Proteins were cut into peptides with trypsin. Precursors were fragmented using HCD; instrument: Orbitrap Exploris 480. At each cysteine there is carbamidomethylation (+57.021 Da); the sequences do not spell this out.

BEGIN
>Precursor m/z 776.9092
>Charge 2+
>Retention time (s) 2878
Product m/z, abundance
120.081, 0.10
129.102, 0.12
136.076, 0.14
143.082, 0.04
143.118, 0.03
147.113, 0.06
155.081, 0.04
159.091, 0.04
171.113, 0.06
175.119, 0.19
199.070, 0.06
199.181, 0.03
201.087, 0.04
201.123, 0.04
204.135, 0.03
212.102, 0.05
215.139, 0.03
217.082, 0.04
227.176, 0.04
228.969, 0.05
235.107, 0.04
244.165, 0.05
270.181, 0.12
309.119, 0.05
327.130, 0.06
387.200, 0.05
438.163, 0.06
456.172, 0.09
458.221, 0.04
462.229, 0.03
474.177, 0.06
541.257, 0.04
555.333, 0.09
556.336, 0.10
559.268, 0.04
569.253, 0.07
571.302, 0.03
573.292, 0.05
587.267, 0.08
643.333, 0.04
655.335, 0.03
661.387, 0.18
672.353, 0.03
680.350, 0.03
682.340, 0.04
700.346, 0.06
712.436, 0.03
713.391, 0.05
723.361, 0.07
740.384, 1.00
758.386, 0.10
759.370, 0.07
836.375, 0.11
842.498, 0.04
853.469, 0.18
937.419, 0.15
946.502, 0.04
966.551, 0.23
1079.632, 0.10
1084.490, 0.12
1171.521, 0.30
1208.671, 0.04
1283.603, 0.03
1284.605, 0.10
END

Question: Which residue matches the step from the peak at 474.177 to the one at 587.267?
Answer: The gap is 113.090, which matches leucine or isoleucine (L/I), residue mass 113.084.

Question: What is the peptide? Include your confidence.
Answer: EAGSEILIPPSFHR (0.99)

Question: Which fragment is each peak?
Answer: Imm-F 120.081, y1 175.119, internal-SE-H2O 199.070, internal-IL-CO 199.181, b2 201.087, internal-SE 217.082, internal-IL 227.176, internal-SF 235.107, b4-H2O 327.130, b5-H2O 456.172, b5 474.177, a6 559.268, b6-H2O 569.253, b6 587.267, y5 643.333, a7 672.353, b7-H2O 682.340, b7 700.346, y6-NH3 723.361, y6 740.384, y7 853.469, y8 966.551, y9 1079.632, y10 1208.671

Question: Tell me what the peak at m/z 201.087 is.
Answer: Ion b2 is the peak at m/z 201.087: the first 2 residues (EA), charge 1+.